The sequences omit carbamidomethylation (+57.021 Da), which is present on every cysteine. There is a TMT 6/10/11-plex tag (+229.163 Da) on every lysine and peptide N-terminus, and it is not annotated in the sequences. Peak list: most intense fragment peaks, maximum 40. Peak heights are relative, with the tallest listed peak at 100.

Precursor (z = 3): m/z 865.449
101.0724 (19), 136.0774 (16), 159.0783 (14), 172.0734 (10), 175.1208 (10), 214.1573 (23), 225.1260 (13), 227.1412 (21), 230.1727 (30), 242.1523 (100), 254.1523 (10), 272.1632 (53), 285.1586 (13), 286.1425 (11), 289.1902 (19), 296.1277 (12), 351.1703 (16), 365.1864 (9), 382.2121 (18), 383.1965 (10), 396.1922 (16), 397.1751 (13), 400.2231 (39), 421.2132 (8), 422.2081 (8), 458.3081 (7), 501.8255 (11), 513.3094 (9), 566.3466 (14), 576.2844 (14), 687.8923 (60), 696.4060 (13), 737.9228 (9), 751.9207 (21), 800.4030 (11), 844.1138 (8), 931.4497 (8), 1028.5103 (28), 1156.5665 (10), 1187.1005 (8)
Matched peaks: y1 +R 175.12, b4 2+ 458.31, b5 2+ +S 501.83, b6 2+ +E 566.35, b8 2+ +QD 687.89, b9 2+ +Q 751.92, y8-CH4SO 931.45, y9-CH4SO 1028.51, y10-CH4SO 1156.57, precursor-CH4SO 3+ 844.11, immonium Q 101.07, tag ion 230.17
Suggested sequence: LKNTSEQDQPM[Oxidation]GGWEMIR, 0.50; LKNTSEQDQPMGGWEM[Oxidation]IR, 0.35
These differ only in where the modification sits.
Protein match: Lamin-B1 (Lmnb1, P14733) | Protein positions: 457-474

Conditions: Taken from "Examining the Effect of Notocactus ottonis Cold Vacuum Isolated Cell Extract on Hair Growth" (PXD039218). Sample details: organism: Mus musculus; material: skin; treatment: vehicle (propylene glycol, ethanol, water); time: 1 week; fraction: 4. Digestion enzyme: trypsin. Peptides were fragmented with HCD and the spectra were recorded on Q Exactive.